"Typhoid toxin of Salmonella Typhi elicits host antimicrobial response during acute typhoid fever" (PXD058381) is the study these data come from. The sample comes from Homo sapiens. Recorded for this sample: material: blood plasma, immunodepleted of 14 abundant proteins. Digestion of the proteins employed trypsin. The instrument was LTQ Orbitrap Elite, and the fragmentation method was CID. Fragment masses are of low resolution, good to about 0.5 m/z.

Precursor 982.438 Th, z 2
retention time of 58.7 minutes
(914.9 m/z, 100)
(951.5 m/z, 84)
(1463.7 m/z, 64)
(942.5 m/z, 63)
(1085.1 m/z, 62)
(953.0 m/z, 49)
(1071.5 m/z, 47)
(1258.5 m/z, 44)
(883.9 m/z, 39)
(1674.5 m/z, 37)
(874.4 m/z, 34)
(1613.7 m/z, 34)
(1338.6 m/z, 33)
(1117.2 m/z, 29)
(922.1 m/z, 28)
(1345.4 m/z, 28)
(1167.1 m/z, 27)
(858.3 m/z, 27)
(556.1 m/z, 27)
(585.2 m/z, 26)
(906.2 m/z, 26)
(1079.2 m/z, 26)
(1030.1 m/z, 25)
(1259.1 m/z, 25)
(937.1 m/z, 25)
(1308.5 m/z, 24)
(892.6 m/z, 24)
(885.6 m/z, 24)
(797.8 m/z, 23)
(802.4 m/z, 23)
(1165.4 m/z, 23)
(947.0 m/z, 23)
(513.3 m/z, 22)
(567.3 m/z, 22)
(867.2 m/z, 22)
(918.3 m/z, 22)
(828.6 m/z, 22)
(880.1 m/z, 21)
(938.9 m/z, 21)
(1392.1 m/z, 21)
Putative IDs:
* AQTTVTC(cam)MENGWS(fo)PTPR - speculative
* AQTTVTC(cam)MENGWSPT(fo)PR - speculative
Precursor neutral mass: 1962.861 Da
Peak labels, assuming the first: y(7) at 828.6, y(8) at 942.5, y(9) at 1071.5, y(12) at 1463.7, y(16)^2 at 947.0, y(5)-H2O at 567.3, y(11)-NH3 at 1345.4, b(15)-H2O at 1674.5, a(11) at 1165.4, y(5) or b(6)-NH3 at 585.2